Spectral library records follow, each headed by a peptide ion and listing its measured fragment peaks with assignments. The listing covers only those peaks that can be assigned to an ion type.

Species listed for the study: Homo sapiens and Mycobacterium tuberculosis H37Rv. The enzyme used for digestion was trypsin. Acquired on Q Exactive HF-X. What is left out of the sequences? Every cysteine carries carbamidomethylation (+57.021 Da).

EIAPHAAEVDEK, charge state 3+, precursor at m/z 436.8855
101.108 <0.06> "imm K"
102.055 <0.20> "a1"
110.072 <0.25> "imm H"
129.102 <1.00> "y1-18"
130.086 <0.30> "y1-17"
147.113 <0.55> "y1"
215.139 <0.24> "a2"
225.123 <0.10> "b2-18"
258.145 <0.44> "y2-18"
276.156 <0.44> "y2"
300.155 <0.22> "internal AEV"
306.156 <0.07> "internal APH"
391.184 <0.10> "y3"
449.717 <0.41> "y8^2+"
489.240 <0.06> "y9-18^2+"
498.242 <0.22> "y9^2+"
533.765 <0.08> "y10^2+"
690.330 <0.13> "y6"
761.368 <0.27> "y7"
898.426 <0.08> "y8"
P(correct): 0.99

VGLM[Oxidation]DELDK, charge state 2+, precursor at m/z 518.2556
102.055 <0.13> "imm E"
129.102 <0.44> "a2"
130.086 <0.22> "y1-17"
147.112 <0.36> "y1"
157.097 <0.23> "b2"
262.139 <0.25> "y2"
270.181 <0.11> "b3"
318.148 <0.09> "internal GLM[Oxidation]"
375.223 <0.15> "y3"
440.210 <0.13> "y7^2+"
619.291 <0.31> "y5"
702.330 <0.16> "y6-64"
766.327 <0.56> "y6"
872.434 <0.46> "y8-64"
879.411 <0.19> "y7"
936.432 <1.00> "y8"
P(correct): 0.99

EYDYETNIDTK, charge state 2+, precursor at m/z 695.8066
102.056 <0.07> "a1"
129.102 <0.17> "y1-18"
130.087 <0.09> "y1-17"
136.076 <1.00> "imm Y"
147.113 <0.09> "y1"
216.098 <0.06> "internal TN"
230.151 <0.05> "y2-18"
248.161 <0.23> "y2"
251.103 <0.16> "internal YD-28"
265.118 <0.47> "a2"
275.103 <0.19> "b2-18"
279.098 <0.10> "internal YD"
293.114 <0.11> "b2"
327.132 <0.04> "internal ETN-18"
345.142 <0.04> "internal ETN"
363.189 <0.20> "y3"
390.129 <0.17> "b3-18"
408.140 <0.10> "b3"
476.272 <0.08> "y4"
590.314 <0.06> "y5"
673.350 <0.05> "y6-18"
691.364 <0.31> "y6"
802.401 <0.07> "y7-18"
820.406 <0.26> "y7"
983.468 <0.16> "y8"
1098.495 <0.19> "y9"
P(correct): 0.99

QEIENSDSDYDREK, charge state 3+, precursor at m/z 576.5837
102.056 <0.22> "imm E"
129.103 <0.16> "y1-18"
136.076 <0.70> "imm Y"
175.072 <0.15> "internal SD-28"
202.082 <0.14> "internal NS"
203.068 <0.15> "internal SD"
215.140 <0.34> "internal EI-28"
230.114 <0.27> "a2"
240.099 <0.46> "b2-18"
241.082 <0.21> "b2-17"
243.135 <0.32> "internal EI"
244.095 <0.12> "internal EN"
258.109 <0.25> "b2"
274.146 <0.13> "y4^2+"
353.183 <0.20> "b3-18"
355.678 <0.47> "y5^2+"
432.259 <0.28> "y3"
447.702 <0.14> "y7-18^2+"
456.709 <0.37> "y7^2+"
482.227 <0.35> "b4-18"
514.224 <0.20> "y8^2+"
529.275 <0.18> "y4-18"
547.286 <1.00> "y4"
557.736 <0.31> "y9^2+"
570.583 <0.32> "p-18^3+"
596.272 <0.21> "b5-18"
606.250 <0.25> "y10-17^2+"
614.759 <0.48> "y10^2+"
670.275 <0.32> "y11-18^2+"
670.774 <0.45> "y11-17^2+"
679.280 <0.33> "y11^2+"
683.304 <0.19> "b6-18"
710.347 <0.89> "y5"
791.327 <0.17> "b13^2+"
798.327 <0.27> "b7-18"
825.377 <0.42> "y6"
912.407 <0.55> "y7"
1000.382 <0.34> "b9-18"
1027.432 <0.27> "y8"
P(correct): 0.99

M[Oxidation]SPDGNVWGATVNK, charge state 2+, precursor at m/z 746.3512
129.102 <0.66> "y1-18"
130.086 <0.35> "y1-17"
147.113 <0.57> "y1"
207.080 <0.70> "a2"
235.074 <0.61> "b2"
244.129 <0.19> "y2-17"
261.156 <0.59> "y2"
360.224 <0.21> "y3"
384.151 <0.25> "internal PDGN"
461.271 <0.43> "y4"
589.331 <1.00> "y6"
629.312 <0.32> "y12^2+"
775.412 <0.95> "y7"
874.480 <0.36> "y8"
1045.543 <0.36> "y10"
1160.568 <0.27> "y11"
1257.623 <0.91> "y12"
P(correct): 0.99